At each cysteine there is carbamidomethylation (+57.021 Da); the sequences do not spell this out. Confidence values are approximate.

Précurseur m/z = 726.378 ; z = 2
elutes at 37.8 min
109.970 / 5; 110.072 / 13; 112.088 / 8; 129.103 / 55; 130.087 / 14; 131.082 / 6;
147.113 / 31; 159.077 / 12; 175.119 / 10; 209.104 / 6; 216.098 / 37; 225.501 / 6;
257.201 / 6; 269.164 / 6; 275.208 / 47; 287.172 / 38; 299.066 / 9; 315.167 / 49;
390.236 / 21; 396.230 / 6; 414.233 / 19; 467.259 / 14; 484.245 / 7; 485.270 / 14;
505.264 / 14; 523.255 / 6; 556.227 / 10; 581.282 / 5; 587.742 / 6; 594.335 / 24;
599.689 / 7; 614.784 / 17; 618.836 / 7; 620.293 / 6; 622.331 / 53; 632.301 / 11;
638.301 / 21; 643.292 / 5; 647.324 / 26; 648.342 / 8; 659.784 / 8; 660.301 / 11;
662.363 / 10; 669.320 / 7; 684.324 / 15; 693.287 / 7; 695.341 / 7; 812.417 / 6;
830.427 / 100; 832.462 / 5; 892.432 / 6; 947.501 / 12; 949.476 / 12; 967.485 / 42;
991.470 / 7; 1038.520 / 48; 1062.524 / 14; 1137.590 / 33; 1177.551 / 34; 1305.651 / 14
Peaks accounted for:
- 147.113: y1 +K
- 275.208: y2 +K
- 390.236: y3 +D
- 505.264: y4 +D
- 620.293: y5 +D
- 830.427: y7 +PL
- 967.485: y8 +H
- 484.245: y8^2
- 1038.520: y9 +A
- 1137.590: y10 +V
- 618.836: y11^2 +V
- 159.077: b2 +SA
- 216.098: b3 +G
- 315.167: b4 +V
- 414.233: b5 +V
- 485.270: b6 +A
- 622.331: b7 +H
- 832.462: b9 +PL
- 947.501: b10 +D
- 1062.524: b11 +D
- 1177.551: b12 +D
- 1305.651: b13 +K
- 129.103: y1-18
- 130.087: y1-17
- 812.417: y7-18
- 949.476: y8-18
- 396.230: b5-18
- 467.259: b6-18
- 131.082: a2
- 287.172: a4
- 594.335: a7
- 209.104: internal AH
- 556.227: internal PLDDD
- 684.324: internal PLDDDK
- 110.072: H immonium
Proposed sequence: SAGVVAHPLDDDKK
P(correct): 99%
Also possible: nothing close
Chemical formula: C62H102N18O22
Precursor neutral mass: 1450.741 Da
Stretches of unproven order: S1-A2, P8-L9

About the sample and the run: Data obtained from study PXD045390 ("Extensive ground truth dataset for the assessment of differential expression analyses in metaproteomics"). Protease: trypsin. Tandem mass spectra were obtained on Orbitrap Exploris 480 by means of HCD fragmentation.